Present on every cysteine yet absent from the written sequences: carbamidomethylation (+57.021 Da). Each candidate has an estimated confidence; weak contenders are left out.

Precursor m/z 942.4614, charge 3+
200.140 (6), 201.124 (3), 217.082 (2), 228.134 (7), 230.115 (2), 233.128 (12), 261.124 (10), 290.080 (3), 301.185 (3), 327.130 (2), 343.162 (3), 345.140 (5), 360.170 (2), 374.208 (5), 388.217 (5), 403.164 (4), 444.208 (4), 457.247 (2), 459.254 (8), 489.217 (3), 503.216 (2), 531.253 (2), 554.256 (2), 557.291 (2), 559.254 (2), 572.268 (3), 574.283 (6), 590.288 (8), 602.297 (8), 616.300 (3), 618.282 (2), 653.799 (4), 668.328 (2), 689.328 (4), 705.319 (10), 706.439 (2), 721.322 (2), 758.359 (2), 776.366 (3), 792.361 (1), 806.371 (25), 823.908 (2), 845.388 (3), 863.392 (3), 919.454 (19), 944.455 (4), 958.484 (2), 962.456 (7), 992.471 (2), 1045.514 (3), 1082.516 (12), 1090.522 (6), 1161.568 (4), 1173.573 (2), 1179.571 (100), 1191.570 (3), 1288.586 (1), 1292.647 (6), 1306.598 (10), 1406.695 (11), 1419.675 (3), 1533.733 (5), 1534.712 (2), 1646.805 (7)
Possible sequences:
1) AKCELSSSVQTDINLPYLTMDASGPK - near certain
Modified residues: only the fixed ones | Elemental formula: C120H197N31O43S2 | Backbone bonds with an ion: 22 of 25 | Precursor neutral mass: 2824.362 Da | Order not fixed by the main ion series: A1-K2, G24-K26
Fragment assignments: 1179.571 = y11; 806.371 = y8; 919.454 = y9; 1082.516 = y10; 233.128 = int. PY-CO; 1406.695 = y13; 261.124 = int. PY; 1306.598 = b12; 705.319 = y7; 459.254 = y5; 590.288 = y11++; 602.297 = b5; 962.456 = b9; 228.134 = int. VQ; 1646.805 = b15; 1292.647 = y12; 1090.522 = b10; 200.140 = b2; 574.283 = y6; 1533.733 = b14; 388.217 = y4; 374.208 = int. LPY; 345.140 = int. QTD; 403.164 = int. CEL; 1161.568 = y11-H2O; 689.328 = b6; 944.455 = b9-H2O; 653.799 = b12++; 444.208 = int. VQTD; 290.080 = int. CE; 863.392 = b8; 845.388 = b8-H2O; 489.217 = b4; 343.162 = int. DIN; 1419.675 = b13; 301.185 = y3; 776.366 = b7; 201.124 = int. LS; 1191.570 = b11; 823.908 = b15++; 758.359 = b7-H2O; 217.082 = int. TD; 721.322 = int. PYLTMD; 327.130 = int. QTD-H2O; 1173.573 = b11-H2O; 230.115 = int. QT; 360.170 = b3; 1288.586 = b12-H2O

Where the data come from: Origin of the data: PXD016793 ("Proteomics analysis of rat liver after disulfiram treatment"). The sample comes from Rattus norvegicus. Recorded for this sample: strain: Sprague-Dawley; material: liver; treatment: disulfiram; dose: 100 mg/kg body weight; medium: standard diet; time: 12 weeks. The proteins underwent trypsin digestion. The peptide ions were fragmented by HCD; the mass spectrometer was Q Exactive.